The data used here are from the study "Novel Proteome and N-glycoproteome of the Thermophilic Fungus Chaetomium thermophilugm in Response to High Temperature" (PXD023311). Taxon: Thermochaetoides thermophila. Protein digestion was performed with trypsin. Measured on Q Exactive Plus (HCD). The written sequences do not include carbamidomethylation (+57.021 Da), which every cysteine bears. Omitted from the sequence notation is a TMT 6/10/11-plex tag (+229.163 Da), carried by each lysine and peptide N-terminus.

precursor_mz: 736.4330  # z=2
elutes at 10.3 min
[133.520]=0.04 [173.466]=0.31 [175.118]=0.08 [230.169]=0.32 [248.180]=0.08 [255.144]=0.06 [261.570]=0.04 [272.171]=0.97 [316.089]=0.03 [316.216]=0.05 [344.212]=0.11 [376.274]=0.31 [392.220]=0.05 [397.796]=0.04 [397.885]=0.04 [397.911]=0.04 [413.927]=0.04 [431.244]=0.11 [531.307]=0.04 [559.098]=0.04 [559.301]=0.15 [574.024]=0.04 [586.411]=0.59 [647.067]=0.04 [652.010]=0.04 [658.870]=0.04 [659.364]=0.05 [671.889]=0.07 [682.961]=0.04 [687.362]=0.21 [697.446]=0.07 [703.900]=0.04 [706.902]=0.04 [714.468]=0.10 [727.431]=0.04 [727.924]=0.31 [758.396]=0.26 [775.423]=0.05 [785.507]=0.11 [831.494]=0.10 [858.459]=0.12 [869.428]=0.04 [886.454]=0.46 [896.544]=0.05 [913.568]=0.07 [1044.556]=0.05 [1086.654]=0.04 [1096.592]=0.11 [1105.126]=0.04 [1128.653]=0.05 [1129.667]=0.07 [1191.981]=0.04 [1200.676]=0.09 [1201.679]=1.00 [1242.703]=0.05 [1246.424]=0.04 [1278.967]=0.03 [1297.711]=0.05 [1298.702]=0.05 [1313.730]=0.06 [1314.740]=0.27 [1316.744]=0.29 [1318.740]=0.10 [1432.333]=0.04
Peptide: NSQQAQPIK, 0.99
Modified residues: only the fixed ones
Elemental formula: C58[13C]8H112N16[15N]2O19
Theoretical neutral mass: 1470.8560 Da
Bond coverage: 7 of 8
Precursor neutral mass: 1470.851 Da
Order taken from the database: P7-I8
Labelled peaks:
cleaved tag	230.17
a1+	316.22
b1+	344.21
y1+	376.27
b2+	431.24
a3+	531.31
b3+	559.30
y3+	586.41
a4+	659.36
b4+	687.36
y4-NH3+	697.45
y4+	714.47
p-H2O++	727.43
p-NH3++	727.92
b5+	758.40
y5+	785.51
a6+	858.46
b6-NH3+	869.43
b6+	886.45
y6-NH3+	896.54
y6+	913.57
b8+	1096.59
y8+	1128.65